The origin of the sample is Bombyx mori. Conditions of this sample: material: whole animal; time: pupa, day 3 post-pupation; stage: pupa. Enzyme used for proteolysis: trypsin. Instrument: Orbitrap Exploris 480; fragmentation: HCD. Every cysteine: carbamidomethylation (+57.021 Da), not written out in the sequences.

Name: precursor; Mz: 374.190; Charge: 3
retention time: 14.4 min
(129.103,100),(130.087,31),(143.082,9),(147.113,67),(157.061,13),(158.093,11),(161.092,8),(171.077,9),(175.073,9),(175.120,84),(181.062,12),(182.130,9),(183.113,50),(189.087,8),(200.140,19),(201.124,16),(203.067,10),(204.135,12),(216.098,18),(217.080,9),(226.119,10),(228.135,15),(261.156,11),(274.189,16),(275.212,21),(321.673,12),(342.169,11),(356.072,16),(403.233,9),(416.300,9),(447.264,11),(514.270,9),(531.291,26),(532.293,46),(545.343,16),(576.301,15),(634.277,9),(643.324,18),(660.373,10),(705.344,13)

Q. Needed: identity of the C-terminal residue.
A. K (lysine).

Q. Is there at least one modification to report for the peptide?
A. No, none.

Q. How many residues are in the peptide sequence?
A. The peptide is 10 residues long.

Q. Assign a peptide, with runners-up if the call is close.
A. QVSTEEGDKK (near certain)

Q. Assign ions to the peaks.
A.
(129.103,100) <y1-H2O>,(130.087,31) <y1-NH3>,(143.082,9) <?>,(147.113,67) <y1>,(157.061,13) <?>,(158.093,11) <?>,(161.092,8) <?>,(171.077,9) <?>,(175.073,9) <?>,(175.120,84) <?>,(181.062,12) <?>,(182.130,9) <?>,(183.113,50) <?>,(189.087,8) <?>,(200.140,19) <a2>,(201.124,16) <?>,(203.067,10) <?>,(204.135,12) <?>,(216.098,18) <?>,(217.080,9) <?>,(226.119,10) <?>,(228.135,15) <b2>,(261.156,11) <?>,(274.189,16) <?>,(275.212,21) <y2>,(321.673,12) <?>,(342.169,11) <?>,(356.072,16) <?>,(403.233,9) <?>,(416.300,9) <?>,(447.264,11) <?>,(514.270,9) <?>,(531.291,26) <?>,(532.293,46) <?>,(545.343,16) <?>,(576.301,15) <y5>,(634.277,9) <?>,(643.324,18) <?>,(660.373,10) <?>,(705.344,13) <y6>

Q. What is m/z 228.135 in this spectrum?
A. The peak at m/z 228.135 is b2: the first 2 residues (QV), charge 1+.

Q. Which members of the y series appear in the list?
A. y1, y2, y5 and y6.

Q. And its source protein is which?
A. Ras small monomeric GTPase Rab6 (692966, Q2F5M6), residues 135 to 144.

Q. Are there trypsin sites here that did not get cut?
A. Missed sites: 1, after K9.